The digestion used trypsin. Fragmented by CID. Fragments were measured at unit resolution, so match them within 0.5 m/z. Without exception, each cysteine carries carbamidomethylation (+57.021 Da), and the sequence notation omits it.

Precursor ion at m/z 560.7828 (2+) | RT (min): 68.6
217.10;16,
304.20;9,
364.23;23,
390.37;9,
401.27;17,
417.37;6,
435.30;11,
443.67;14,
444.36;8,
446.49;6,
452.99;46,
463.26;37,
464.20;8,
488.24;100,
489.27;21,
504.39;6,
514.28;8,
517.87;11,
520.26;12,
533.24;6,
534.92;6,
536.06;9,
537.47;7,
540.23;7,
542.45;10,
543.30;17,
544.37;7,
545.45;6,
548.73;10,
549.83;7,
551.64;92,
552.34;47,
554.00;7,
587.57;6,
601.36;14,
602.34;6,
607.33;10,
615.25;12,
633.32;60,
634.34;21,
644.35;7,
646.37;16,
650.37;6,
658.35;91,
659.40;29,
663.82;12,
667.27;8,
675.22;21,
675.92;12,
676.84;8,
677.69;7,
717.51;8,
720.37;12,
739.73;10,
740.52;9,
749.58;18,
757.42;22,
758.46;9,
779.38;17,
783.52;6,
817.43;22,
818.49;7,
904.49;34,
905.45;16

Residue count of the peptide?
Residue count: 10.

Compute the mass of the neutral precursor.
1119.551 Da, which is the difference m/z − 1.00728 multiplied by 2.

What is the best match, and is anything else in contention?
TDFVGISPER [99%]

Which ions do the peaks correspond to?
m/z 488.24: y4
m/z 551.64: p-H2O^2
m/z 658.35: y6
m/z 633.32: b6
m/z 452.99: y8^2
m/z 463.26: b4
m/z 904.49: y8
m/z 659.40: y6 M+1
m/z 364.23: b3
m/z 757.42: y7
m/z 817.43: b8
m/z 634.34: b6 M+1
m/z 489.27: y4 M+1
m/z 401.27: y3
m/z 905.45: y8 M+1
m/z 217.10: b2
m/z 601.36: y5
m/z 520.26: b5
m/z 720.37: b7
m/z 615.25: b6-H2O
m/z 435.30: a4
m/z 304.20: y2
m/z 758.46: y7 M+1
m/z 464.20: b4 M+1
m/z 818.49: b8 M+1
m/z 602.34: y5 M+1

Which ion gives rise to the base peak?
You are looking at y4 at m/z 488.24, which corresponds to the last 4 residues (SPER), charge 1+.

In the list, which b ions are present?
b2, b3, b4, b5, b6, b7 and b8.

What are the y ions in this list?
y2, y3, y4, y5, y6, y7 and y8.

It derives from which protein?
Dolichyl-diphosphooligosaccharide--protein glycosyltransferase subunit DAD1 (A0A8W8K2R5), residues 97 to 106; the same sequence is also encoded elsewhere (other genes: 1).